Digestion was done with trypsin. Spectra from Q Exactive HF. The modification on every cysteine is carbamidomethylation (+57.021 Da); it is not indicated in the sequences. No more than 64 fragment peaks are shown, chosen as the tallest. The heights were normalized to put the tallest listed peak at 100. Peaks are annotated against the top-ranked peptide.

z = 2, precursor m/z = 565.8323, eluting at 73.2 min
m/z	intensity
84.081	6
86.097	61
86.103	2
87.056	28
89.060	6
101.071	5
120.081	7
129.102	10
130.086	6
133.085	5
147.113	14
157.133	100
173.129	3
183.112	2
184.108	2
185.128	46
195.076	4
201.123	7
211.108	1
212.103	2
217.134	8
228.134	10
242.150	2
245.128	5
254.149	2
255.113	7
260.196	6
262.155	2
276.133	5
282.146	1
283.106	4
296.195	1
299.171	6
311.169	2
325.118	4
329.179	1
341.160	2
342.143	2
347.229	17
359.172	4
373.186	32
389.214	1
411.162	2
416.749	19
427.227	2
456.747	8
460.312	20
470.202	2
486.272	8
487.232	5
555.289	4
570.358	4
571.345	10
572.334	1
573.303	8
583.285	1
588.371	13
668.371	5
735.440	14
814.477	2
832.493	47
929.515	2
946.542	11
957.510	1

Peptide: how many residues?
10 residues.

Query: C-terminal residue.
Lysine, K.

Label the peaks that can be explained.
147.113 y1 | 260.196 y2 | 347.229 y3 | 460.312 y4 | 588.371 y5 | 735.440 y6 | 832.493 y7 | 416.749 y7²⁺ | 946.542 y8 | 185.128 b2 | 299.171 b3 | 129.102 y1-H2O | 130.086 y1-NH3 | 570.358 y5-H2O | 571.345 y5-NH3 | 814.477 y7-H2O | 929.515 y8-NH3 | 282.146 b3-NH3 | 157.133 a2 | 173.129 internal LS-CO | 183.112 internal LS-H2O | 184.108 internal NP-CO | 201.123 internal LS | 212.103 internal NP | 217.134 internal PF-CO | 228.134 internal LN | 242.150 internal QL | 245.128 internal PF | 276.133 internal FQ | 311.169 internal QLS-H2O | 329.179 internal QLS | 359.172 internal NPF | 373.186 internal PFQ | 486.272 internal PFQL | 487.232 internal NPFQ | 573.303 internal PFQLS | 84.081 Imm-K-NH3 | 86.097 Imm-L/I | 87.056 Imm-N | 101.071 Imm-Q | 120.081 Imm-F

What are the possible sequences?
- ALNPFQLSLK	high